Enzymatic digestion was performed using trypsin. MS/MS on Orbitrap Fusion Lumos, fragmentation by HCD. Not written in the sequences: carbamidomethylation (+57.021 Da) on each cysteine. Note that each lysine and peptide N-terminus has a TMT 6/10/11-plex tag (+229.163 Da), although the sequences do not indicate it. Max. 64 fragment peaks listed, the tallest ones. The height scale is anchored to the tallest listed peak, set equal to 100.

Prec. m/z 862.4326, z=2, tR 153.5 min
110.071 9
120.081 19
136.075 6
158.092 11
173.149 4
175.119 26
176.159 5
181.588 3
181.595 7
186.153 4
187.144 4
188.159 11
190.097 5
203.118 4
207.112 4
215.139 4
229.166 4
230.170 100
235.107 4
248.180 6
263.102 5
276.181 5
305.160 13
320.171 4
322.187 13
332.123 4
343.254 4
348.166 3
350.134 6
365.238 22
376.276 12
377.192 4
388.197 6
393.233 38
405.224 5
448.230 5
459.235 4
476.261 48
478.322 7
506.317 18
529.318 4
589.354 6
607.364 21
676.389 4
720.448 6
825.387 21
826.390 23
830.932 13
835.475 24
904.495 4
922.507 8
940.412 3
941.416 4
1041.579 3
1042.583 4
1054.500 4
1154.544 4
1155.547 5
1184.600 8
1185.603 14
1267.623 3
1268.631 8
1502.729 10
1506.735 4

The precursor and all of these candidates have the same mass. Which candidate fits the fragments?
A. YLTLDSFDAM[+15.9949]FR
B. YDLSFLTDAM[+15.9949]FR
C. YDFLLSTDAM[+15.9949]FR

A, that is, YLTLDSFDAM[+15.9949]FR. Per candidate, the matched b and y ions number 9 for A, 4 for B and 4 for C.

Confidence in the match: 99%
Marked peaks: 120.081: F immonium | 136.075: Y immonium | 158.092: y1-17 | 175.119: y1 | 230.170: cleaved tag | 305.160: y2-17 | 322.187: y2 | 332.123: internal DSF-18 | 350.134: internal DSF | 365.238: a1 | 393.233: b1 | 405.224: y3-64 | 476.261: y4-64 | 478.322: a2 | 506.317: b2 | 589.354: b3-18 | 607.364: b3 | 720.448: b4 | 825.387: y7-64 | 835.475: b5 | 904.495: b6-18 | 922.507: b6 | 940.412: y8-64 | 1154.544: y10-64 | 1155.547: y10-64 isotope | 1184.600: b8 | 1267.623: y11-64